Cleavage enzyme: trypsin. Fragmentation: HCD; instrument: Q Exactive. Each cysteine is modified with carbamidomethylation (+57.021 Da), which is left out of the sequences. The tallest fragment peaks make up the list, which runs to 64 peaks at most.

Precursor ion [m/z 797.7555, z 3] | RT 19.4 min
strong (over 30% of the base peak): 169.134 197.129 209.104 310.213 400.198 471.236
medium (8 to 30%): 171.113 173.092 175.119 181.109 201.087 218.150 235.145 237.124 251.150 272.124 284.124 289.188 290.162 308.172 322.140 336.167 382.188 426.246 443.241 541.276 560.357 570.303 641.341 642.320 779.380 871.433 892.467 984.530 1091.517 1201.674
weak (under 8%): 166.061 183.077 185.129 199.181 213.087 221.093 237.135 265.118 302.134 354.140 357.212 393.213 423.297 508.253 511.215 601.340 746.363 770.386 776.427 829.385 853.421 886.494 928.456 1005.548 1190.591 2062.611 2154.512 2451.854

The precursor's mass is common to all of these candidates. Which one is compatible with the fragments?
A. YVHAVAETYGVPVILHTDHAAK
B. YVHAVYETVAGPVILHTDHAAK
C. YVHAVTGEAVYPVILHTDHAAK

It's A: YVHAVAETYGVPVILHTDHAAK.

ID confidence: firm
Fragment ions: {"218.150": "y2", "235.145": "a2", "284.124": "internal-AET-18", "289.188": "y3", "302.134": "internal-AET", "308.172": "internal-VHA", "310.213": "internal-PVI", "322.140": "internal-TYG", "354.140": "internal-HTD", "382.188": "b3-18", "400.198": "b3", "423.297": "internal-PVIL", "426.246": "y4", "443.241": "a4", "471.236": "b4", "541.276": "y5", "560.357": "internal-PVILH", "570.303": "b5", "601.340": "y11^2", "641.341": "b6", "642.320": "y6", "770.386": "b7", "779.380": "y7", "853.421": "b8-18", "871.433": "b8", "892.467": "y8", "1005.548": "y9", "1091.517": "b10", "1190.591": "b11", "1201.674": "y11"}